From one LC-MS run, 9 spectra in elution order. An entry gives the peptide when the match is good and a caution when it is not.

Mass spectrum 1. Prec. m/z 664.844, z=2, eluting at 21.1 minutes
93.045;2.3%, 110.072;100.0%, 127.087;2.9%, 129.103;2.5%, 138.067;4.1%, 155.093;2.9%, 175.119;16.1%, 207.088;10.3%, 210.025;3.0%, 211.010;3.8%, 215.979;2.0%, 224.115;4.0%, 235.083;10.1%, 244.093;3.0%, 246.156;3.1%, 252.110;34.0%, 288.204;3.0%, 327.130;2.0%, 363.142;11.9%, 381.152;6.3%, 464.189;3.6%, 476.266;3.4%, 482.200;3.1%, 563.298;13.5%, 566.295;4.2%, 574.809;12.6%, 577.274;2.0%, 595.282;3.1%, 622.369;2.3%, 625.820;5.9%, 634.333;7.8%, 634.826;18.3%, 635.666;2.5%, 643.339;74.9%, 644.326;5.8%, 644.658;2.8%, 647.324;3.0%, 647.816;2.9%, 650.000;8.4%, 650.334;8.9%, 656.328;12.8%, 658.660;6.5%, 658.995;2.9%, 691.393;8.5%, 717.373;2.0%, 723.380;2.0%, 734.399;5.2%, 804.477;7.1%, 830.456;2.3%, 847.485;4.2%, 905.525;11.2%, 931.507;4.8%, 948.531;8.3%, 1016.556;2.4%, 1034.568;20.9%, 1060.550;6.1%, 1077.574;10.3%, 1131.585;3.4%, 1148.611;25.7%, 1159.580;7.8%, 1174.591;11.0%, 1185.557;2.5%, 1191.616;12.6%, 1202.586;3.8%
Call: HNETLK(+43.01)SMVAR - 90%
Bonds covered: 9 of 10
Fragment ions:
93.045;2.3% "?", 110.072;100.0% "imm(H)", 127.087;2.9% "?", 129.103;2.5% "?", 138.067;4.1% "?", 155.093;2.9% "?", 175.119;16.1% "y1+", 207.088;10.3% "?", 210.025;3.0% "?", 211.010;3.8% "?", 215.979;2.0% "?", 224.115;4.0% "a2+", 235.083;10.1% "b2-NH3+", 244.093;3.0% "int. NE", 246.156;3.1% "y2+", 252.110;34.0% "b2+", 288.204;3.0% "?", 327.130;2.0% "?", 363.142;11.9% "b3-H2O+", 381.152;6.3% "b3+", 464.189;3.6% "b4-H2O+", 476.266;3.4% "y4+", 482.200;3.1% "b4+", 563.298;13.5% "y5+", 566.295;4.2% "?", 574.809;12.6% "?", 577.274;2.0% "b5-H2O+", 595.282;3.1% "b5+", 622.369;2.3% "?", 625.820;5.9% "?", 634.333;7.8% "?", 634.826;18.3% "?", 635.666;2.5% "?", 643.339;74.9% "?", 644.326;5.8% "?", 644.658;2.8% "?", 647.324;3.0% "?", 647.816;2.9% "?", 650.000;8.4% "?", 650.334;8.9% "?", 656.328;12.8% "prec-NH3++", 658.660;6.5% "?", 658.995;2.9% "?", 691.393;8.5% "?", 717.373;2.0% "y6-NH3+", 723.380;2.0% "?", 734.399;5.2% "y6+", 804.477;7.1% "?", 830.456;2.3% "y7-NH3+", 847.485;4.2% "y7+", 905.525;11.2% "?", 931.507;4.8% "y8-NH3+", 948.531;8.3% "y8+", 1016.556;2.4% "?", 1034.568;20.9% "?", 1060.550;6.1% "y9-NH3+", 1077.574;10.3% "y9+", 1131.585;3.4% "?", 1148.611;25.7% "?", 1159.580;7.8% "?", 1174.591;11.0% "y10-NH3+", 1185.557;2.5% "?", 1191.616;12.6% "y10+", 1202.586;3.8% "?"

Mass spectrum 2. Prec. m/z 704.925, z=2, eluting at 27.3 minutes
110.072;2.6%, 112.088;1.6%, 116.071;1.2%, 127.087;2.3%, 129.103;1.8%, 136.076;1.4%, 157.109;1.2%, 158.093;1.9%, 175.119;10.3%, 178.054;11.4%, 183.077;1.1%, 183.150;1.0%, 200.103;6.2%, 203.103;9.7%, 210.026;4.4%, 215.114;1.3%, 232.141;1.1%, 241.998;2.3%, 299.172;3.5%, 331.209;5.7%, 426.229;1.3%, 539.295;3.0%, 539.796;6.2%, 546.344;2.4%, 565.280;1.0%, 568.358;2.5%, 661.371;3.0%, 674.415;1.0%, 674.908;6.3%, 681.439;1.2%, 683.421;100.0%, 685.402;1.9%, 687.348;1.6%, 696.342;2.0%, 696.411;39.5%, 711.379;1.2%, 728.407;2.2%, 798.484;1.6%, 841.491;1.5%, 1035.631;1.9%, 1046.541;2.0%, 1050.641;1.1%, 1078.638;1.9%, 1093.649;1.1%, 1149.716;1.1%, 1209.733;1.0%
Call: AQVLRLPK(+43.01)EVGR - 85%
Bonds covered: 7 of 11
Fragment ions:
110.072;2.6% "?", 112.088;1.6% "imm(R-NH3)", 116.071;1.2% "?", 127.087;2.3% "?", 129.103;1.8% "?", 136.076;1.4% "?", 157.109;1.2% "y1-H2O+", 158.093;1.9% "y1-NH3+", 175.119;10.3% "y1+", 178.054;11.4% "?", 183.077;1.1% "b2-NH3+", 183.150;1.0% "?", 200.103;6.2% "b2+", 203.103;9.7% "?", 210.026;4.4% "?", 215.114;1.3% "y2-NH3+", 232.141;1.1% "y2+", 241.998;2.3% "?", 299.172;3.5% "b3+", 331.209;5.7% "y3+", 426.229;1.3% "?", 539.295;3.0% "?", 539.796;6.2% "?", 546.344;2.4% "?", 565.280;1.0% "?", 568.358;2.5% "b5+", 661.371;3.0% "?", 674.415;1.0% "?", 674.908;6.3% "?", 681.439;1.2% "b6+", 683.421;100.0% "?", 685.402;1.9% "?", 687.348;1.6% "?", 696.342;2.0% "?", 696.411;39.5% "prec-NH3++", 711.379;1.2% "y6-NH3+", 728.407;2.2% "y6+", 798.484;1.6% "?", 841.491;1.5% "y7+", 1035.631;1.9% "?", 1046.541;2.0% "?", 1050.641;1.1% "a9+", 1078.638;1.9% "b9+", 1093.649;1.1% "y9-NH3+", 1149.716;1.1% "?", 1209.733;1.0% "?"

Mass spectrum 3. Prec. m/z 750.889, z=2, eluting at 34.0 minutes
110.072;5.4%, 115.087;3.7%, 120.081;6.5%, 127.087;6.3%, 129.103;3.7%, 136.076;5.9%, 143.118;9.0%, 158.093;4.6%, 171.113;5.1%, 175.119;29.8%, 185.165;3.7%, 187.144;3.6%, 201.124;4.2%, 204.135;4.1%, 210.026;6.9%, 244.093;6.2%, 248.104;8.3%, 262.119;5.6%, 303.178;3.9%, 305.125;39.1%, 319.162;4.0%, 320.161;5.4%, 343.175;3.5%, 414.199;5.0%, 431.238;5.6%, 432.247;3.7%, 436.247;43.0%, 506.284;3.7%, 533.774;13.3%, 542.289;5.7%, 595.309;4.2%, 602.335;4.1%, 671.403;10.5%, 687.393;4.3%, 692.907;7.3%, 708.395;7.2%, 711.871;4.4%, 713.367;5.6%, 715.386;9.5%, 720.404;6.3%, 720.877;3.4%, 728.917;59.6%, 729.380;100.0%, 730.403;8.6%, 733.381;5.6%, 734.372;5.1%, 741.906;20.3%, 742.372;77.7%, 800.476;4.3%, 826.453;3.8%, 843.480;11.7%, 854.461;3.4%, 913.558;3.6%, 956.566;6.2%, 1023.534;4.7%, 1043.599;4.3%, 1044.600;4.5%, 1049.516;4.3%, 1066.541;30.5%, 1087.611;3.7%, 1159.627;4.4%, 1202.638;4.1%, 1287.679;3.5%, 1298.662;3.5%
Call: (+43.01)-GFGLPDRGGIQNAR - 40%
Fragment ions:
110.072;5.4% "?", 115.087;3.7% "?", 120.081;6.5% "imm(F)", 127.087;6.3% "?", 129.103;3.7% "?", 136.076;5.9% "?", 143.118;9.0% "?", 158.093;4.6% "y1-NH3+", 171.113;5.1% "?", 175.119;29.8% "y1+", 185.165;3.7% "?", 187.144;3.6% "?", 201.124;4.2% "?", 204.135;4.1% "?", 210.026;6.9% "?", 244.093;6.2% "?", 248.104;8.3% "b2+", 262.119;5.6% "?", 303.178;3.9% "?", 305.125;39.1% "b3+", 319.162;4.0% "?", 320.161;5.4% "?", 343.175;3.5% "y3-NH3+", 414.199;5.0% "?", 431.238;5.6% "?", 432.247;3.7% "?", 436.247;43.0% "y8++", 506.284;3.7% "?", 533.774;13.3% "y10-NH3++", 542.289;5.7% "y10++", 595.309;4.2% "?", 602.335;4.1% "?", 671.403;10.5% "?", 687.393;4.3% "?", 692.907;7.3% "?", 708.395;7.2% "?", 711.871;4.4% "?", 713.367;5.6% "?", 715.386;9.5% "y7+", 720.404;6.3% "?", 720.877;3.4% "?", 728.917;59.6% "?", 729.380;100.0% "?", 730.403;8.6% "?", 733.381;5.6% "?", 734.372;5.1% "?", 741.906;20.3% "?", 742.372;77.7% "prec-NH3++", 800.476;4.3% "?", 826.453;3.8% "?", 843.480;11.7% "?", 854.461;3.4% "y8-NH3+", 913.558;3.6% "?", 956.566;6.2% "?", 1023.534;4.7% "?", 1043.599;4.3% "?", 1044.600;4.5% "?", 1049.516;4.3% "?", 1066.541;30.5% "y10-NH3+", 1087.611;3.7% "?", 1159.627;4.4% "?", 1202.638;4.1% "?", 1287.679;3.5% "?", 1298.662;3.5% "?"

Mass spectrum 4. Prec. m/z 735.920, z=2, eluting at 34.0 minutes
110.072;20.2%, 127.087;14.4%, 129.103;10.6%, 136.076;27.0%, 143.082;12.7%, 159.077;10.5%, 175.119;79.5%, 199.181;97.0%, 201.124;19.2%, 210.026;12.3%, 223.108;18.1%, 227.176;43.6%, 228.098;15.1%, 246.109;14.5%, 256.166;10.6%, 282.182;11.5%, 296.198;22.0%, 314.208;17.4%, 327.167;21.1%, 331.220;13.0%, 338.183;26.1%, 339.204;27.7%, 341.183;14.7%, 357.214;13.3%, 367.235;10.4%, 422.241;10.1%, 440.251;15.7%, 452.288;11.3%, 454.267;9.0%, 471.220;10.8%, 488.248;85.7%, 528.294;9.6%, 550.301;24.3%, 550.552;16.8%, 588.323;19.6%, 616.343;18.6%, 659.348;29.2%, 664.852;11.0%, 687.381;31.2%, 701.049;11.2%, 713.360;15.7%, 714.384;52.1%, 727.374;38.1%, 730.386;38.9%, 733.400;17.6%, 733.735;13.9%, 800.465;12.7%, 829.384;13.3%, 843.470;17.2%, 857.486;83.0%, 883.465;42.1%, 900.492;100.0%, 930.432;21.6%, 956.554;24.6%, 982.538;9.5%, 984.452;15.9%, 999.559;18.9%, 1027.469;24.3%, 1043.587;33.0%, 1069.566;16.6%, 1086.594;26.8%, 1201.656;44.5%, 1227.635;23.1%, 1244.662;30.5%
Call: LISASVGLAK(+43.01)PTDR - 90%
Bonds covered: 10 of 13
Fragment ions:
110.072;20.2% "?", 127.087;14.4% "?", 129.103;10.6% "?", 136.076;27.0% "?", 143.082;12.7% "?", 159.077;10.5% "int. SA", 175.119;79.5% "y1+", 199.181;97.0% "a2+", 201.124;19.2% "int. IS", 210.026;12.3% "?", 223.108;18.1% "?", 227.176;43.6% "b2+", 228.098;15.1% "int. SAS-H2O", 246.109;14.5% "int. SAS", 256.166;10.6% "?", 282.182;11.5% "?", 296.198;22.0% "b3-H2O+", 314.208;17.4% "b3+", 327.167;21.1% "?", 331.220;13.0% "?", 338.183;26.1% "?", 339.204;27.7% "?", 341.183;14.7% "?", 357.214;13.3% "int. SVGL", 367.235;10.4% "b4-H2O+", 422.241;10.1% "y7++", 440.251;15.7% "?", 452.288;11.3% "?", 454.267;9.0% "b5-H2O+", 471.220;10.8% "y4-NH3+", 488.248;85.7% "y4+", 528.294;9.6% "?", 550.301;24.3% "?", 550.552;16.8% "?", 588.323;19.6% "?", 616.343;18.6% "?", 659.348;29.2% "y5+", 664.852;11.0% "?", 687.381;31.2% "?", 701.049;11.2% "?", 713.360;15.7% "y6-NH3+", 714.384;52.1% "?", 727.374;38.1% "?", 730.386;38.9% "y6+", 733.400;17.6% "?", 733.735;13.9% "?", 800.465;12.7% "?", 829.384;13.3% "?", 843.470;17.2% "y7+", 857.486;83.0% "?", 883.465;42.1% "y8-NH3+", 900.492;100.0% "y8+", 930.432;21.6% "?", 956.554;24.6% "?", 982.538;9.5% "y9-NH3+", 984.452;15.9% "?", 999.559;18.9% "y9+", 1027.469;24.3% "?", 1043.587;33.0% "?", 1069.566;16.6% "y10-NH3+", 1086.594;26.8% "y10+", 1201.656;44.5% "?", 1227.635;23.1% "y12-NH3+", 1244.662;30.5% "y12+"

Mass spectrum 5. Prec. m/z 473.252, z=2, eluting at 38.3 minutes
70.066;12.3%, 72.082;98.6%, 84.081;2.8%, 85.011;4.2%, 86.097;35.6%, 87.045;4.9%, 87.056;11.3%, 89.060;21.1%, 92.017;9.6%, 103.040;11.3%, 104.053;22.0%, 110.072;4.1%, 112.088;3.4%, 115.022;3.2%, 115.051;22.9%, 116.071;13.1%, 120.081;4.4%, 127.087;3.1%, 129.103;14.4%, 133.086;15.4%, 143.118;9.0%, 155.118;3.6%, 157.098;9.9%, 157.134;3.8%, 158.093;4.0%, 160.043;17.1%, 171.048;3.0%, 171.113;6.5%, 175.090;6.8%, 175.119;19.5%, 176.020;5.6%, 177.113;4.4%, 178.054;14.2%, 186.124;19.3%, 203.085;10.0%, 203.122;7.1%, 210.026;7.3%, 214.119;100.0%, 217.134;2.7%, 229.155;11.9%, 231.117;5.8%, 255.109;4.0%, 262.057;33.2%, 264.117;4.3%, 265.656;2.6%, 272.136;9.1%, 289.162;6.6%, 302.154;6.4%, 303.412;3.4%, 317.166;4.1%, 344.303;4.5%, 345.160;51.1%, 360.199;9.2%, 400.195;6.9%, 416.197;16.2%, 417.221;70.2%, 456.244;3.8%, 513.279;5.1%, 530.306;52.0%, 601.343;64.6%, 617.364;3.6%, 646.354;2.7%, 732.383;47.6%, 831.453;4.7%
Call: (+43.01)-AVMALGANR - 90%
Bonds covered: 8 of 8
Fragment ions:
70.066;12.3% "?", 72.082;98.6% "imm(V)", 84.081;2.8% "?", 85.011;4.2% "?", 86.097;35.6% "imm(L/I)", 87.045;4.9% "?", 87.056;11.3% "a1+", 89.060;21.1% "?", 92.017;9.6% "?", 103.040;11.3% "?", 104.053;22.0% "imm(M)", 110.072;4.1% "?", 112.088;3.4% "imm(R-NH3)", 115.022;3.2% "?", 115.051;22.9% "b1+", 116.071;13.1% "?", 120.081;4.4% "?", 127.087;3.1% "?", 129.103;14.4% "?", 133.086;15.4% "?", 143.118;9.0% "int. LG-CO", 155.118;3.6% "?", 157.098;9.9% "?", 157.134;3.8% "?", 158.093;4.0% "y1-NH3+", 160.043;17.1% "?", 171.048;3.0% "?", 171.113;6.5% "int. LG", 175.090;6.8% "int. MA-CO", 175.119;19.5% "y1+", 176.020;5.6% "?", 177.113;4.4% "?", 178.054;14.2% "?", 186.124;19.3% "a2+", 203.085;10.0% "int. MA", 203.122;7.1% "int. VM-CO", 210.026;7.3% "?", 214.119;100.0% "b2+", 217.134;2.7% "?", 229.155;11.9% "?", 231.117;5.8% "int. VM", 255.109;4.0% "?", 262.057;33.2% "?", 264.117;4.3% "?", 265.656;2.6% "y5++", 272.136;9.1% "y2-NH3+", 289.162;6.6% "y2+", 302.154;6.4% "int. VMA", 303.412;3.4% "?", 317.166;4.1% "a3+", 344.303;4.5% "?", 345.160;51.1% "b3+", 360.199;9.2% "y3+", 400.195;6.9% "y4-NH3+", 416.197;16.2% "b4+", 417.221;70.2% "y4+", 456.244;3.8% "?", 513.279;5.1% "y5-NH3+", 530.306;52.0% "y5+", 601.343;64.6% "y6+", 617.364;3.6% "?", 646.354;2.7% "?", 732.383;47.6% "y7+", 831.453;4.7% "y8+"

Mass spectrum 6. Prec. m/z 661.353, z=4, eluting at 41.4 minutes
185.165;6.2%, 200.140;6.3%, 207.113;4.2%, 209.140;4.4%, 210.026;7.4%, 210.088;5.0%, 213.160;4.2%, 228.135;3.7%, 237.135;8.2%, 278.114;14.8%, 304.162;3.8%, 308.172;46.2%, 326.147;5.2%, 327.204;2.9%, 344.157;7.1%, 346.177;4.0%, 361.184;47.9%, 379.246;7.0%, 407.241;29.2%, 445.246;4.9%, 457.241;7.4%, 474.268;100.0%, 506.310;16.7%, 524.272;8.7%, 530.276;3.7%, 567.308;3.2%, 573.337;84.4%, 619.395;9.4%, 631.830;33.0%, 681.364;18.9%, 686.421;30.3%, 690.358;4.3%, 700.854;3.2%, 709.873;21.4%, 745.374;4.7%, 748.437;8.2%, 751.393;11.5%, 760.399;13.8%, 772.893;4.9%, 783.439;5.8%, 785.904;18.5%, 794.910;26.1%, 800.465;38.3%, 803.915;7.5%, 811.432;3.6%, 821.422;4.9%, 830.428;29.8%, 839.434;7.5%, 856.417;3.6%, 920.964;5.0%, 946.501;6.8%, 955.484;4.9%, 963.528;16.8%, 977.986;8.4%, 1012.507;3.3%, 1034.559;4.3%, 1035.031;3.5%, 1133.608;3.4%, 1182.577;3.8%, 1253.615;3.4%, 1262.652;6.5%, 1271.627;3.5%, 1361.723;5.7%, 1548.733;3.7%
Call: VAHVVLEGRGDEVGTSAYNLVLGER at M+2 - 99%
Bonds covered: 18 of 24
Fragment ions:
185.165;6.2% "int. VL-CO", 200.140;6.3% "int. NL-CO", 207.113;4.2% "?", 209.140;4.4% "int. HV-CO", 210.026;7.4% "?", 210.088;5.0% "?", 213.160;4.2% "int. VL", 228.135;3.7% "int. NL", 237.135;8.2% "int. HV", 278.114;14.8% "int. YN", 304.162;3.8% "y2+", 308.172;46.2% "b3+", 326.147;5.2% "?", 327.204;2.9% "int. NLV", 344.157;7.1% "y3-NH3+", 346.177;4.0% "?", 361.184;47.9% "y3+", 379.246;7.0% "a4+", 407.241;29.2% "b4+", 445.246;4.9% "?", 457.241;7.4% "y4-NH3+", 474.268;100.0% "y4+", 506.310;16.7% "b5+", 524.272;8.7% "?", 530.276;3.7% "?", 567.308;3.2% "b11++", 573.337;84.4% "y5+", 619.395;9.4% "b6+", 631.830;33.0% "b12++", 681.364;18.9% "b13++", 686.421;30.3% "y6+", 690.358;4.3% "?", 700.854;3.2% "?", 709.873;21.4% "b14++", 745.374;4.7% "?", 748.437;8.2% "b7+", 751.393;11.5% "b15-H2O++", 760.399;13.8% "b15++", 772.893;4.9% "?", 783.439;5.8% "y7-NH3+", 785.904;18.5% "?", 794.910;26.1% "b16-H2O++", 800.465;38.3% "y7+", 803.915;7.5% "b16++", 811.432;3.6% "?", 821.422;4.9% "?", 830.428;29.8% "b17-H2O++", 839.434;7.5% "b17++", 856.417;3.6% "?", 920.964;5.0% "b18++", 946.501;6.8% "y8-NH3+", 955.484;4.9% "?", 963.528;16.8% "y8+", 977.986;8.4% "b19++", 1012.507;3.3% "?", 1034.559;4.3% "y9+", 1035.031;3.5% "?", 1133.608;3.4% "b11+", 1182.577;3.8% "?", 1253.615;3.4% "?", 1262.652;6.5% "b12+", 1271.627;3.5% "?", 1361.723;5.7% "b13+", 1548.733;3.7% "?"

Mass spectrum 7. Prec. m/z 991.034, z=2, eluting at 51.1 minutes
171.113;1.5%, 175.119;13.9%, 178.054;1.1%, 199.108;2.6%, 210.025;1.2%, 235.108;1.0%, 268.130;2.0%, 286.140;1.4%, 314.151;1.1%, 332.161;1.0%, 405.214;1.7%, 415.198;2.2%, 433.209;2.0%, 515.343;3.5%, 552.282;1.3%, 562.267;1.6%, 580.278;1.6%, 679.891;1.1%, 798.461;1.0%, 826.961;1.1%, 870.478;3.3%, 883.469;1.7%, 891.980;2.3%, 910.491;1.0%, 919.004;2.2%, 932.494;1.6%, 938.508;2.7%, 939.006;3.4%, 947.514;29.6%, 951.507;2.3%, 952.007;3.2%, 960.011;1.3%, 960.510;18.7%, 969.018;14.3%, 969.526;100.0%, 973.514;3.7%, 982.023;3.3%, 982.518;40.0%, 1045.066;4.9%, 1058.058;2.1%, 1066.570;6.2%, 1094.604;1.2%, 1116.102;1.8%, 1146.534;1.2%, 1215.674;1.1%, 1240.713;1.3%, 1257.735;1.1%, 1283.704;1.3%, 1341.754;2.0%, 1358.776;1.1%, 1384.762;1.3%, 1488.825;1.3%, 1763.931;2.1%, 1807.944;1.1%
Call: unidentified

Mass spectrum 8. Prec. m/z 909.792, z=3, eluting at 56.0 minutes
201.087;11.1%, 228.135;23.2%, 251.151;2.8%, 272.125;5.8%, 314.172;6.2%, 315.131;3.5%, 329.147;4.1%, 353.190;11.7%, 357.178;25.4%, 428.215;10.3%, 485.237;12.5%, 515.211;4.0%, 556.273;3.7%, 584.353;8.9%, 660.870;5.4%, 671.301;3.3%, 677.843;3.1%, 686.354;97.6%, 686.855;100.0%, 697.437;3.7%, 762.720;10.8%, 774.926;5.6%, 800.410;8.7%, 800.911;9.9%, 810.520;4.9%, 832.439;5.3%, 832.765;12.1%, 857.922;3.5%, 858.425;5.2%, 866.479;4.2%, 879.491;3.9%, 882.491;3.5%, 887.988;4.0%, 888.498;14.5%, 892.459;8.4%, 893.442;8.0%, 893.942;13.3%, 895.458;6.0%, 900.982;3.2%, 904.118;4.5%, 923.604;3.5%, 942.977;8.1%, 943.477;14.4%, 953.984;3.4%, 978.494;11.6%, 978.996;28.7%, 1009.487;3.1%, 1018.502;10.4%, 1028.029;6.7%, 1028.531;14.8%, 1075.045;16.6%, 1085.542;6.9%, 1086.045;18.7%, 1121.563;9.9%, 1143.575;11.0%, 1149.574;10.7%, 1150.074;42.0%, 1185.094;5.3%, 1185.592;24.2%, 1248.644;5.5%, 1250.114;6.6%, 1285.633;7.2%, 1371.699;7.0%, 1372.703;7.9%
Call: no reliable match

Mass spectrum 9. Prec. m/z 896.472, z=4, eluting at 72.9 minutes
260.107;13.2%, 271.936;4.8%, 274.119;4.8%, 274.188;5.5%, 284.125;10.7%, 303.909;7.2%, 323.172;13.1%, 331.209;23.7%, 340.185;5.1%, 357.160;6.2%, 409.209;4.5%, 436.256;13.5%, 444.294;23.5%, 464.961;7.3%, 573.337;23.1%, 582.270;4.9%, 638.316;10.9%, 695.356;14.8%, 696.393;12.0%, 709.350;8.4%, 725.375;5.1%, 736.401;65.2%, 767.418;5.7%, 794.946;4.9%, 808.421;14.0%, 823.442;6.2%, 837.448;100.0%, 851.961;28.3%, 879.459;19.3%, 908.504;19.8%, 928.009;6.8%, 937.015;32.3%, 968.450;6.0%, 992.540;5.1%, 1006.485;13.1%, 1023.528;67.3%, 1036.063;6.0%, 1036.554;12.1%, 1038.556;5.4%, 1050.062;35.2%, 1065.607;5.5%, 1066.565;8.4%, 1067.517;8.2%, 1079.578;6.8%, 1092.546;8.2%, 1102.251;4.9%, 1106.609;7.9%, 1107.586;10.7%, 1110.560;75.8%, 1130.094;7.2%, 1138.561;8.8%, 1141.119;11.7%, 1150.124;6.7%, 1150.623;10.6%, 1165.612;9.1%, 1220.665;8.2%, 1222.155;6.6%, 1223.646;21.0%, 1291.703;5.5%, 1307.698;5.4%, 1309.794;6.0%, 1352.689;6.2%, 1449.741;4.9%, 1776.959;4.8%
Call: GMAPPQISDAVALATARPVDLGPELSWTYELGVR at M+2 - 99%
Bonds covered: 21 of 33
Fragment ions:
260.107;13.2% "b3+", 271.936;4.8% "?", 274.119;4.8% "int. SW", 274.188;5.5% "y2+", 284.125;10.7% "int. GPE", 303.909;7.2% "?", 323.172;13.1% "int. PPQ", 331.209;23.7% "y3+", 340.185;5.1% "int. PEL", 357.160;6.2% "b4+", 409.209;4.5% "?", 436.256;13.5% "int. PPQI", 444.294;23.5% "y4+", 464.961;7.3% "?", 573.337;23.1% "y5+", 582.270;4.9% "b6+", 638.316;10.9% "int. PPQISD", 695.356;14.8% "b7+", 696.393;12.0% "?", 709.350;8.4% "?", 725.375;5.1% "y12++", 736.401;65.2% "y6+", 767.418;5.7% "?", 794.946;4.9% "?", 808.421;14.0% "?", 823.442;6.2% "?", 837.448;100.0% "y7+", 851.961;28.3% "?", 879.459;19.3% "?", 908.504;19.8% "?", 928.009;6.8% "?", 937.015;32.3% "?", 968.450;6.0% "b10+", 992.540;5.1% "?", 1006.485;13.1% "?", 1023.528;67.3% "y8+", 1036.063;6.0% "?", 1036.554;12.1% "?", 1038.556;5.4% "?", 1050.062;35.2% "?", 1065.607;5.5% "?", 1066.565;8.4% "b22++", 1067.517;8.2% "b11+", 1079.578;6.8% "y19++", 1092.546;8.2% "y9-H2O+", 1102.251;4.9% "?", 1106.609;7.9% "?", 1107.586;10.7% "?", 1110.560;75.8% "y9+", 1130.094;7.2% "y20++", 1138.561;8.8% "b12+", 1141.119;11.7% "?", 1150.124;6.7% "?", 1150.623;10.6% "?", 1165.612;9.1% "y21++", 1220.665;8.2% "?", 1222.155;6.6% "y22++", 1223.646;21.0% "y10+", 1291.703;5.5% "?", 1307.698;5.4% "?", 1309.794;6.0% "?", 1352.689;6.2% "y11+", 1449.741;4.9% "y12+", 1776.959;4.8% "?"

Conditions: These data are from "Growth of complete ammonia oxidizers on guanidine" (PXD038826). Source species: Candidatus Nitrospira inopinata. Proteomics of the comammox bacterium Nitrospira inopinata grown on guanidine or ammonium as sole substrate. The design compares protein expression between the two substrate treatments, with replicate cultures. Enzyme: trypsin. Fragmentation by HCD; spectra measured on Q Exactive HF.